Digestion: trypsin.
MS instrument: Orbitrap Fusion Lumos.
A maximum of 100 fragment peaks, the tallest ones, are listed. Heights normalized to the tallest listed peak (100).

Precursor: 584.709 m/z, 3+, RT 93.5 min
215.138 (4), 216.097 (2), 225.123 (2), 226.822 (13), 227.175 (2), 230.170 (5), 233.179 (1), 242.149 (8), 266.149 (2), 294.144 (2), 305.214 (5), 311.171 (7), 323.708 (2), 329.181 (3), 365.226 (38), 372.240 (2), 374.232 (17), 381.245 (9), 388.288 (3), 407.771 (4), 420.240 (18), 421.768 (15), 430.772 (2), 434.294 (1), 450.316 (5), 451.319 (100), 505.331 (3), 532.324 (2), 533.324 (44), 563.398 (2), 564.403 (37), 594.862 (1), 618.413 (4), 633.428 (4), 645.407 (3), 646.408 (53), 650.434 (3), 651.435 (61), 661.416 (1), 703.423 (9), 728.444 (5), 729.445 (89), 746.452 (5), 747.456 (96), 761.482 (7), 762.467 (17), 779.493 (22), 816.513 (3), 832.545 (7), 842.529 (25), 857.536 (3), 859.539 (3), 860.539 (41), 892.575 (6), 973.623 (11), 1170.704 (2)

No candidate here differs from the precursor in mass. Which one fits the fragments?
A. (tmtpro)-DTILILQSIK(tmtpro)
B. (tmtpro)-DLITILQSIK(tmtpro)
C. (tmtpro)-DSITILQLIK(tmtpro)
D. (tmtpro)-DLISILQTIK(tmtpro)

Best fit: B

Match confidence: very strong, 99%
Fragment ions: 451.319 = y(1), 564.403 = y(2), 651.435 = y(3), 779.493 = y(4), 892.575 = y(5), 420.240 = b(1), 533.324 = b(2), 646.408 = b(3), 747.456 = b(4), 860.539 = b(5), 973.623 = b(6), 434.294 = y(1)-17, 633.428 = y(3)-18, 761.482 = y(4)-18, 762.467 = y(4)-17, 381.245 = y(4)-18(2+), 729.445 = b(4)-18, 842.529 = b(5)-18, 1170.704 = b(8)-18, 505.331 = a(2), 618.413 = a(3), 832.545 = a(5), 215.138 = int IT, 216.097 = int QS, 227.175 = int LI, 242.149 = int LQ, 311.171 = int LQS-18, 329.181 = int LQS, 305.214 = tag ion